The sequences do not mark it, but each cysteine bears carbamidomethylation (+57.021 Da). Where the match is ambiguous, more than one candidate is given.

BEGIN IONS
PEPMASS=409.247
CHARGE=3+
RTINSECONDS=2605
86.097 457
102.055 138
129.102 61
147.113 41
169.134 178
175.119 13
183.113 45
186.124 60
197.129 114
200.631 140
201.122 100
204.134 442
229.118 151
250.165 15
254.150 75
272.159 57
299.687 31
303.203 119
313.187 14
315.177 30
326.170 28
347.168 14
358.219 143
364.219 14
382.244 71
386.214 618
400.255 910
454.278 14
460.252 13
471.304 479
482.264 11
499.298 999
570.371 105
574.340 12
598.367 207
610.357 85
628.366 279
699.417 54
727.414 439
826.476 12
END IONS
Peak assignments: 147.113: y1 +K, 204.134: y2 +G, 303.203: y3 +V, 400.255: y4 +P, 200.631: y4²⁺, 250.165: y5²⁺ +V, 628.366: y6 +E, 364.219: y7²⁺ +V, 315.177: b3 +RTG, 386.214: b4 +A, 499.298: b5 +I, 598.367: b6 +V, 299.687: b6²⁺, 727.414: b7 +E, 826.476: b8 +V, 129.102: y1-H2O, 186.124: y2-H2O, 382.244: y4-H2O, 610.357: y6-H2O, 358.219: a4, 471.304: a5, 570.371: a6, 699.417: a7, 169.134: internal VP-CO, 197.129: internal VP, 201.122: internal VE-CO, 229.118: internal VE, 254.150: internal PVG, 326.170: internal EVP, 86.097: imm L/I, 102.055: imm E
Putative IDs: {"RTGAIVEVPVGK": 0.99}
Formula: C54H96N16O16 | Share of listed intensity explained: 97% | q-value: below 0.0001 | Residues whose order the peaks leave open: R1-G3

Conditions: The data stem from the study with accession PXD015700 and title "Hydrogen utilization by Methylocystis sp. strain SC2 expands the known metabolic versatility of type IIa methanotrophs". Source species: Methylocystis hydrogenophila. Conditions of this sample: strain: SC2; material: cells. Protein cleavage by trypsin. The instrument in this experiment was Q Exactive.